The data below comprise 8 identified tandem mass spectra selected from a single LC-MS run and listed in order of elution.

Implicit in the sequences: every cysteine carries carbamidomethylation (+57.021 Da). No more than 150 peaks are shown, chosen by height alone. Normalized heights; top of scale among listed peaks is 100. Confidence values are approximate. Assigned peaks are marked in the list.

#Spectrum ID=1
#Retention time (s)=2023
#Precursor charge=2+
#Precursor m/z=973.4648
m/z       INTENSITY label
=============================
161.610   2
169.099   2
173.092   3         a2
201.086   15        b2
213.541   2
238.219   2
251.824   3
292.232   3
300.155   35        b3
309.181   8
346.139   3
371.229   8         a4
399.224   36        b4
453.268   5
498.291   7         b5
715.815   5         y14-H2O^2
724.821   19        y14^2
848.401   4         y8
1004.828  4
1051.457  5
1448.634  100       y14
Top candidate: AEVVVPATESDGDDSVVEK (0.90)

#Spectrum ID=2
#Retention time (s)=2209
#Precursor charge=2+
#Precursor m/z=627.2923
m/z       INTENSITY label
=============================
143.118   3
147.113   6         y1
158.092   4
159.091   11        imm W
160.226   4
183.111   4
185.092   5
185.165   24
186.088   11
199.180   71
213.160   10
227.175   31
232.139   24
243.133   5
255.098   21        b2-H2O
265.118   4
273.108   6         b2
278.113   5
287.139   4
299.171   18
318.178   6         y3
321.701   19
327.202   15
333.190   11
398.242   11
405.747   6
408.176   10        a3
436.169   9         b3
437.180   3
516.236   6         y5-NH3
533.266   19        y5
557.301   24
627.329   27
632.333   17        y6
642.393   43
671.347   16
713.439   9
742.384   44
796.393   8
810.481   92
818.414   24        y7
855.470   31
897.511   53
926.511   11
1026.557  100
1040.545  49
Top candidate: (+42.01)-TEYWVSQGNK (0.90)

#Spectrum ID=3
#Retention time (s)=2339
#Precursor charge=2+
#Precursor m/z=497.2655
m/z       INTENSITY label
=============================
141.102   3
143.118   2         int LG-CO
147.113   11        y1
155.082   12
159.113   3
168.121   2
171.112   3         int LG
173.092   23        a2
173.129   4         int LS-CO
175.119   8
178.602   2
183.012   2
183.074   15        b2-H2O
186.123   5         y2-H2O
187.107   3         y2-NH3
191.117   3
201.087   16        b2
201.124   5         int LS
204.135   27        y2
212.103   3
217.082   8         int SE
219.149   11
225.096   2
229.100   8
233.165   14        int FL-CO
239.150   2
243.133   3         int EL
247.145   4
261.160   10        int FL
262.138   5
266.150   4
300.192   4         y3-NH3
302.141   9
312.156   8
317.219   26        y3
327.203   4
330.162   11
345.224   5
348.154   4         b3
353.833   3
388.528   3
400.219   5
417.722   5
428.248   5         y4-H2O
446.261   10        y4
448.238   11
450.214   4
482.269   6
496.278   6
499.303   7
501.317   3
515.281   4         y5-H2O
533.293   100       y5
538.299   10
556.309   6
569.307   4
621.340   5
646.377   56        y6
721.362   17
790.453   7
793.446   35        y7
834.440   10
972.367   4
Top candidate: EAFLSELGK (0.99)

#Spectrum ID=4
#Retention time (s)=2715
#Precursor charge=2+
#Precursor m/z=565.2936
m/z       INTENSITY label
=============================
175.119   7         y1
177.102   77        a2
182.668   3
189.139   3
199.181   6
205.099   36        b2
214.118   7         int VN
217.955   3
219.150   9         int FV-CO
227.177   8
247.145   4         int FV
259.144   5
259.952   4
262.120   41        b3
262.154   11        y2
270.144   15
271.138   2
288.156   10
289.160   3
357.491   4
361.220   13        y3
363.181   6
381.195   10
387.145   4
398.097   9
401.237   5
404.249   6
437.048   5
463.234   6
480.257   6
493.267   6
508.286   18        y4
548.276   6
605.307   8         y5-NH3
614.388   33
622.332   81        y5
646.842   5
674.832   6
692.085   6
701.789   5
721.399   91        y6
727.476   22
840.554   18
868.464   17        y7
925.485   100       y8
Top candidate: GFGFVNFVSR (0.99)

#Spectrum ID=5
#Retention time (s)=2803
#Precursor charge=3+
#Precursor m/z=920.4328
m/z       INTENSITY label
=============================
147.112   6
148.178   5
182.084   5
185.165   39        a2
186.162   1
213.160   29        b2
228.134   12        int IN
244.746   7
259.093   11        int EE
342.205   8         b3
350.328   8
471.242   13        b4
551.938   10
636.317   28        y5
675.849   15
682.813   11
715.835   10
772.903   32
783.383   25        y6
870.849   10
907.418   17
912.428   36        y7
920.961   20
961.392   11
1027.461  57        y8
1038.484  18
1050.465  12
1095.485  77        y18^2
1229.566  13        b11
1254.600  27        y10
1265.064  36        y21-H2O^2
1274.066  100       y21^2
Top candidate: VLEEVDTDRDGYINLDEFSTLCR (0.90)

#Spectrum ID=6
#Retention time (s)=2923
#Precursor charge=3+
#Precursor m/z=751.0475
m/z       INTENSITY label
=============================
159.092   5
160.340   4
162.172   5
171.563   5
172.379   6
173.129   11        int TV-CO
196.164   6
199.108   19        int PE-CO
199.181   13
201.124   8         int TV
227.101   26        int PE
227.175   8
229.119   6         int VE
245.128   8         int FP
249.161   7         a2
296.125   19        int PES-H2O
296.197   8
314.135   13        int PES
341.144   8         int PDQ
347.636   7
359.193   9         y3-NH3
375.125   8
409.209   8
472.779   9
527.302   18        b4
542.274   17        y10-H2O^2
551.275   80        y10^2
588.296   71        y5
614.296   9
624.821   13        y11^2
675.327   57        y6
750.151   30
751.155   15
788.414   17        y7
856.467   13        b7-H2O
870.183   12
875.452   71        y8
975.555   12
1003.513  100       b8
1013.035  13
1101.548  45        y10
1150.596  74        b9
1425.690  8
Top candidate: LYIHFTVEFPESLSPDQTK (0.90)

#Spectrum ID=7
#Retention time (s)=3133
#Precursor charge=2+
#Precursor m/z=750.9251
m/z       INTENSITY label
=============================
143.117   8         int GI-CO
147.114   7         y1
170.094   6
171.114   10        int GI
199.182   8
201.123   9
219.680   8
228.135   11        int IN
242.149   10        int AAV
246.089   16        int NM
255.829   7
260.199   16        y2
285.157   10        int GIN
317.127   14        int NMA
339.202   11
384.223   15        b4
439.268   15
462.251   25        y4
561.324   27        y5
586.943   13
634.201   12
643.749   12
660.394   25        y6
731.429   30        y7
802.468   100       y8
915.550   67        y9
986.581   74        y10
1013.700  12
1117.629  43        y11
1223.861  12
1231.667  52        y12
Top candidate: VGINMAIAAVVSDLK (0.99)

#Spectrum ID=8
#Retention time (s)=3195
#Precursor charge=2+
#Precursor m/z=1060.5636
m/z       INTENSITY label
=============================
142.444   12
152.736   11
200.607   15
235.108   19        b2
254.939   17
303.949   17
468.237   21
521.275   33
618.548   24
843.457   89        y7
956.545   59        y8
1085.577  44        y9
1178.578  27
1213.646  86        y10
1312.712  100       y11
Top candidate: YAFALELVQELPESIELR (0.90)

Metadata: The sample analysed here came from Arabidopsis thaliana. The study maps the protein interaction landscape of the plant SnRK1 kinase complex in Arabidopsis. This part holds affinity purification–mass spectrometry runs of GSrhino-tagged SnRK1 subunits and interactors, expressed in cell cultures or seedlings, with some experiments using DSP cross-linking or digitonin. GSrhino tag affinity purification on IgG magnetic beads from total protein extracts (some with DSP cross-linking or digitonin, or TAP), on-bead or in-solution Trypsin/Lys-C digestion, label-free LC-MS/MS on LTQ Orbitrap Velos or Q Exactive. The digest was prepared with trypsin.